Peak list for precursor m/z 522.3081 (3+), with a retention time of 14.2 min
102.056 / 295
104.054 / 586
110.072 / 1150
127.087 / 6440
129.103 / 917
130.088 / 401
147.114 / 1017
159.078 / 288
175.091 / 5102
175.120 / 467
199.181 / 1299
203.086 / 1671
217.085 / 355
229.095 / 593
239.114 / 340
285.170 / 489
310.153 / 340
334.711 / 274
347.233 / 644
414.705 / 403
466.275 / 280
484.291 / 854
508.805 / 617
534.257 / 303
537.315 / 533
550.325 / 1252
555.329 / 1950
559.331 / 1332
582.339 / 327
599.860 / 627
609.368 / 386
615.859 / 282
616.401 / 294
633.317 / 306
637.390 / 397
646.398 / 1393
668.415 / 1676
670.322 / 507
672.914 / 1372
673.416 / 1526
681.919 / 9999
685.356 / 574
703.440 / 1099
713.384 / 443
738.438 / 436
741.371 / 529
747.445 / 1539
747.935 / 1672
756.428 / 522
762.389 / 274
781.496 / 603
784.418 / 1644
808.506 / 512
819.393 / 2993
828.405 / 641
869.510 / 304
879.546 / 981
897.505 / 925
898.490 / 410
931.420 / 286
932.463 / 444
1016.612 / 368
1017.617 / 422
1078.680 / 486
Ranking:
#1 AMAGRPTVIIAHTVK (near certain, 99%)
Calculated monoisotopic mass: 1563.8919 Da
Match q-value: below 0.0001
Source protein: Transketolase (C3Y92_20365, A0A4P6HVS2)
Location: 227-241
Measured neutral mass: 1563.902 Da
Residues the ladder does not order: G4-R5, P6-T7, T13-V14
Peak annotations: {"y1": 147.114, "y3": 347.233, "y4": 484.291, "y5": 555.329, "y6": 668.415, "y6^2": 334.711, "y7": 781.496, "y10": 1078.680, "y12^2": 646.398, "y13^2": 681.919, "y14^2": 747.445, "b2": 203.086, "b7": 685.356, "b8": 784.418, "b9": 897.505, "y1-H2O": 129.103, "y1-NH3": 130.088, "y4-H2O": 466.275, "y5-H2O": 537.315, "y11-NH3^2": 609.368, "y12-H2O^2": 637.390, "y13-H2O^2": 672.914, "y14-H2O^2": 738.438, "a2": 175.091, "a8": 756.428, "a9": 869.510, "internal-HT": 239.114, "internal-AGR": 285.170, "internal-AHT": 310.153, "imm(M)": 104.054, "imm(H)": 110.072, "y13-H2O^2 M+1": 673.416}

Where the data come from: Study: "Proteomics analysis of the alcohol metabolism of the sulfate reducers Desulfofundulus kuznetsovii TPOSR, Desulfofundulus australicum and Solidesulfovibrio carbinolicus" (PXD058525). Sample details: material: cells; genotype: wild type; treatment: electron donor: ethanol; dose: 20 mM; medium: sulfate basal medium with cobalt and vitamin B12; time: mid-exponential phase. Peptides were generated by digestion with trypsin. Mass spectrometer: Orbitrap Exploris 480. Fragmentation method: HCD.